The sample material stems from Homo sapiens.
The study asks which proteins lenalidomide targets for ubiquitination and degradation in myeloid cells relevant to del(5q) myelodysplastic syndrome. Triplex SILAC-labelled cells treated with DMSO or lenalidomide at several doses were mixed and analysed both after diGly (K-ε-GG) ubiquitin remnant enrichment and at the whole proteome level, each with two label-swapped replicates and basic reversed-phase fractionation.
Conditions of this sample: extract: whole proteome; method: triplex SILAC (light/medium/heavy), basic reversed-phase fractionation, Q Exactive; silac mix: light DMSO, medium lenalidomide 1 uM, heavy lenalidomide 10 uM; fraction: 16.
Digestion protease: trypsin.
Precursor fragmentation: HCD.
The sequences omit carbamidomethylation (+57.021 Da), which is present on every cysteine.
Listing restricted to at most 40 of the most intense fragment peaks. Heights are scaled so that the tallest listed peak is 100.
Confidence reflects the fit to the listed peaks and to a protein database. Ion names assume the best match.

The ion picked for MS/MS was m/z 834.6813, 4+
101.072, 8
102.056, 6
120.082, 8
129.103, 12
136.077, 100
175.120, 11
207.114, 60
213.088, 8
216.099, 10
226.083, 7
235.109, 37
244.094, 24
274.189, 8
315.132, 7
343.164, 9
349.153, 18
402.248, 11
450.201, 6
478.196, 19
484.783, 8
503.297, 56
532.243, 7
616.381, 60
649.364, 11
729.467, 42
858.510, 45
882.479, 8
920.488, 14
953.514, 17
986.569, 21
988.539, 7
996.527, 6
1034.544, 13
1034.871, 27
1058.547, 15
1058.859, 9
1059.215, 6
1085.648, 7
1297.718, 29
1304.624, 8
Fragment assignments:
175.12	y1
274.19	y2
402.25	y3
503.30	y4
616.38	y5
729.47	y6
858.51	y7
986.57	y8
1085.65	y9
1297.72	y11
649.36	y11++
920.49	y25+++
953.51	y26+++
996.53	y27+++
1034.54	y28+++
235.11	b2
349.15	b3
478.20	b4
484.78	y8-H2O++
207.11	a2
450.20	a4
213.09	int PD
216.10	int NE-CO
226.08	int NE-H2O
244.09	int NE
315.13	int ANE
343.16	int NEV
101.07	imm Q
102.06	imm E
120.08	imm F
136.08	imm Y
1034.87	y28+++ 13C
Ranking:
1. YANEVN(deam)SDAGAFKNSLKDLPDVQELITQVR: 45%
2. YANEVNSDAGAFKN(deam)SLKDLPDVQELITQVR: 45%
The fragments leave the site open.
Source protein: Signal recognition particle subunit SRP68 (SRP68, Q9UHB9) | Taxon: Homo sapiens | Precursor neutral mass: 3334.696 Da